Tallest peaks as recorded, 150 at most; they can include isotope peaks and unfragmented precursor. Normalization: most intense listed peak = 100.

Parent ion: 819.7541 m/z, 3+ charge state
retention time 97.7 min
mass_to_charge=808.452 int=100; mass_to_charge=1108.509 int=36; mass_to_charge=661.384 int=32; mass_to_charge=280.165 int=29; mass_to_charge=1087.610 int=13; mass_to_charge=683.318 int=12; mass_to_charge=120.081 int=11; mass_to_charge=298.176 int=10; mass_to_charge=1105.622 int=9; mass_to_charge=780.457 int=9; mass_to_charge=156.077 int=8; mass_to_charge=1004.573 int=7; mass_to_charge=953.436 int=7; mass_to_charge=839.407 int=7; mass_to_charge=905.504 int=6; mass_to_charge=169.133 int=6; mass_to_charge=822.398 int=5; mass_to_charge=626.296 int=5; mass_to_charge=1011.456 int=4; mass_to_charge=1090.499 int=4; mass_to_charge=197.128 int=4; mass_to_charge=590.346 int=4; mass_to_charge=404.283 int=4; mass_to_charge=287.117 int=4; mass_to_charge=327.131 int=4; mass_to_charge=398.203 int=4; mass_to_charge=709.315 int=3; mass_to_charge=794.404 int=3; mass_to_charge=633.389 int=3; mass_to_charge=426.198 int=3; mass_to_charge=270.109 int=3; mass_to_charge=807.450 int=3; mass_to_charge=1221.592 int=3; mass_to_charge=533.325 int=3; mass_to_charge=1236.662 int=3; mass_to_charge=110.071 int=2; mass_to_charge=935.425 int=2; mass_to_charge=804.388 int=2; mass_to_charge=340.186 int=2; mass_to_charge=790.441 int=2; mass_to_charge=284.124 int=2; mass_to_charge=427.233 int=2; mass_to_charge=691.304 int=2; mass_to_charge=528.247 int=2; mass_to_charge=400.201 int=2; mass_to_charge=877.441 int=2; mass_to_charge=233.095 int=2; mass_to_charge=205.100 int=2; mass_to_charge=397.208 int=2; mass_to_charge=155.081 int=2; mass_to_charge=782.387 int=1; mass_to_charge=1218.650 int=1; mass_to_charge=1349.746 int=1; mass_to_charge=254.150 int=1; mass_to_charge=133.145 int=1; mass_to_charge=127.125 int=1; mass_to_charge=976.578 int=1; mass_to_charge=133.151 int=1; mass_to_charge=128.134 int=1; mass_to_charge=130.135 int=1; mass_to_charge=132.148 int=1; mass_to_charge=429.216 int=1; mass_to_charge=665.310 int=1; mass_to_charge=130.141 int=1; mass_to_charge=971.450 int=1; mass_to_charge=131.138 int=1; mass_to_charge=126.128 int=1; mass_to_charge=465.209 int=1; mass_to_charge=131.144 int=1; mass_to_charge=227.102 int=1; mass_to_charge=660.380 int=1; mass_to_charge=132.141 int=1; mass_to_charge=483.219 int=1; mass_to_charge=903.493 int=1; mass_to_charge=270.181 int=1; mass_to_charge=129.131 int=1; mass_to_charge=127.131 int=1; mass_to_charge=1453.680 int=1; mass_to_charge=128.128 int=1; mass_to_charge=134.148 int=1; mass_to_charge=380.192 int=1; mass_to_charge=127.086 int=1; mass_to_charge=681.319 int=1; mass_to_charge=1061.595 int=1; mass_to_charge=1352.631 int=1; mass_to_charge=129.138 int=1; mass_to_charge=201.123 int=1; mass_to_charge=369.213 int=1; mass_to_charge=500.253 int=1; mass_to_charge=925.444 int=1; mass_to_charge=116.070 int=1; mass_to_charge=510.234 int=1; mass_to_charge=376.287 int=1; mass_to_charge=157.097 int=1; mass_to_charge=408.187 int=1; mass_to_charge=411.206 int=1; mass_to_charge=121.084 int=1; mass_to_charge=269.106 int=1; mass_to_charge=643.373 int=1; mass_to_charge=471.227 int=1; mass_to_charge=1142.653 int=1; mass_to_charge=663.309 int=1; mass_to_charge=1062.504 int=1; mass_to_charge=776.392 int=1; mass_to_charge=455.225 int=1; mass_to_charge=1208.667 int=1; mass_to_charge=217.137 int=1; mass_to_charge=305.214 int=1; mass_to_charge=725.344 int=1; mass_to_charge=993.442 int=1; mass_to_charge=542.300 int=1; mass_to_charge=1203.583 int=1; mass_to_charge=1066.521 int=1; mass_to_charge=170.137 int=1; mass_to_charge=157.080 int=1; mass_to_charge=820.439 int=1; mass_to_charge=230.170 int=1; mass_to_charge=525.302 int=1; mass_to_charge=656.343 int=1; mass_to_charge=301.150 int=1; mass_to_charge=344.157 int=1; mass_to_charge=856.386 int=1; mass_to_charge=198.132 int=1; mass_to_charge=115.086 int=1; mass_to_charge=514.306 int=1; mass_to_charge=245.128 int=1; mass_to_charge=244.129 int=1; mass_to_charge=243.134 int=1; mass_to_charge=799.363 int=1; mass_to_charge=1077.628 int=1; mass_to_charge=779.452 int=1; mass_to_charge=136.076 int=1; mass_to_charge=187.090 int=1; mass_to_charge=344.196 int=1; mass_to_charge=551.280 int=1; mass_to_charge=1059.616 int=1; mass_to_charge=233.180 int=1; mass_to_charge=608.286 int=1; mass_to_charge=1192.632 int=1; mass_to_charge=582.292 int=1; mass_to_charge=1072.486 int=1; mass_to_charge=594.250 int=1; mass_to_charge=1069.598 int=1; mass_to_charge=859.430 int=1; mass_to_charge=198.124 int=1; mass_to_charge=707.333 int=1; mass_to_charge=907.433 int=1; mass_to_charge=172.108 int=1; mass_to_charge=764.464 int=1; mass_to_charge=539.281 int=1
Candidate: [+304.2071]-VEGAFPVTMLPGDGVGPELMH (prob. 0.99)
Mods: a TMTpro tag on the N-terminus
Molecular formula: C104[13C]7H174N24[15N]2O32S2
Theoretical neutral mass: 2456.2404 Da
Explained intensity: 87%
Protein's organism: Rattus norvegicus
Neutral mass: 2456.240 Da
Specificity: one end was not made by the enzyme
Identified fragments: 110.071 imm(H), 120.081 imm(F), 121.084 imm(F) 13C, 126.128 reporter, 127.086 int(PG-28), 127.125 reporter, 127.131 reporter, 128.128 reporter, 128.134 reporter, 129.131 reporter, 129.138 reporter, 130.135 reporter, 130.141 reporter, 131.138 reporter, 131.144 reporter, 132.141 reporter, 132.148 reporter, 133.145 reporter, 133.151 reporter, 134.148 reporter, 155.081 int(PG), 156.077 y1, 157.080 y1 13C, 157.097 int(GV), 169.133 int(PV-28), 170.137 int(PV-28) 13C, 197.128 int(PV), 198.132 int(PV) 13C, 201.123 int(VT), 205.100 int(TM-28), 227.102 int(PE), 233.095 int(TM), 243.134 int(EL), 245.128 int(FP), 254.150 int(VGP), 269.106 y2-18, 270.109 int(PGD), 280.165 int(PVT-18), 284.124 int(GPE), 287.117 y2, 298.176 int(PVT), 305.214 cleaved tag, 327.131 int(PGDG), 340.186 int(PEL), 344.196 int(FPV), 376.287 a1, 397.208 int(GPEL), 400.201 y3, 404.283 b1, 411.206 y8-18(2+), 426.198 int(PGDGV), 429.216 int(PVTM), 471.227 int(PELM), 483.219 int(PGDGVG), 533.325 b2, 542.300 int(PVTML), 590.346 b3, 608.286 y5-18, 626.296 y5, 633.389 a4, 643.373 b4-18, 661.384 b4, 665.310 y6-18, 683.318 y6, 780.457 a5, 782.387 y7, 790.441 b5-18, 808.452 b5, 839.407 y8, 905.504 b6, 925.444 y18-18(2+), 976.578 a7, 993.442 y10-18, 1004.573 b7, 1011.456 y10, 1077.628 a8, 1087.610 b8-18, 1090.499 y11-18, 1105.622 b8, 1108.509 y11, 1203.583 y12-18, 1208.667 a9, 1218.650 b9-18, 1221.592 y12, 1236.662 b9, 1349.746 b10, 1352.631 y13, 1453.680 y14

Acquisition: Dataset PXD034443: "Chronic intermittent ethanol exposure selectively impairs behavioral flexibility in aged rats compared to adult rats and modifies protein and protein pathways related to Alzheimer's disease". organism=Rattus norvegicus. Recorded for this sample: material: hippocampus; time: young adult (8 weeks old at start); tmt mix: ethanol gavage and water gavage rats; fraction: 24. The peptides come from proteins digested with trypsin. The mass spectrometer was Q Exactive HF.